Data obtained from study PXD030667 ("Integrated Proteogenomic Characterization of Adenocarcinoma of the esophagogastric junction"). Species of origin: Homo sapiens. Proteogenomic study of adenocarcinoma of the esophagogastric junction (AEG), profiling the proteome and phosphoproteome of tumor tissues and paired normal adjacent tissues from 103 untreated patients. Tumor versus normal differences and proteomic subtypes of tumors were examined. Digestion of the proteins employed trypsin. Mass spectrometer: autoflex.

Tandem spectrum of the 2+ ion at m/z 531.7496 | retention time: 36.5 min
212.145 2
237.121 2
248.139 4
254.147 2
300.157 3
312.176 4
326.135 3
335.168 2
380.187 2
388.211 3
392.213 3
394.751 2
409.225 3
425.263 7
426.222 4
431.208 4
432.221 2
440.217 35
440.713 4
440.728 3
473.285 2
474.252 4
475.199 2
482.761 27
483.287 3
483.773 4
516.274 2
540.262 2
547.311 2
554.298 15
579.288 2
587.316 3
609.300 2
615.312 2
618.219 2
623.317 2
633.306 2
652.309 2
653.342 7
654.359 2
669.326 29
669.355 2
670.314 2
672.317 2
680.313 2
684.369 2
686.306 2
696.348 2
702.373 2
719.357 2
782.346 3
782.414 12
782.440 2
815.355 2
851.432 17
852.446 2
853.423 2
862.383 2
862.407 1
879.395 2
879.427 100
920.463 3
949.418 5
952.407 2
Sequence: LS[Phospho]LDELHR - very strong
Modifications: phosphorylation on S2 | Chemical formula: C42H72N13O17P | Monoisotopic mass: 1061.4907 Da | Cleavages seen: 6 of 7 | Species: Homo sapiens | Residues whose order the peaks leave open: H7-R8
Ions assigned: y2 (312.176) | y5 2+ (335.168) | y3 (425.263) | y7-H3PO4 2+ (426.222) | prec-H3PO4 2+ (482.761) | b5-H3PO4 (540.262) | y4 (554.298) | y5-NH3 (652.309) | b6-H3PO4 (653.342) | y5 (669.326) | y6 (782.414) | y7-H3PO4 (851.432) | y7 (949.418)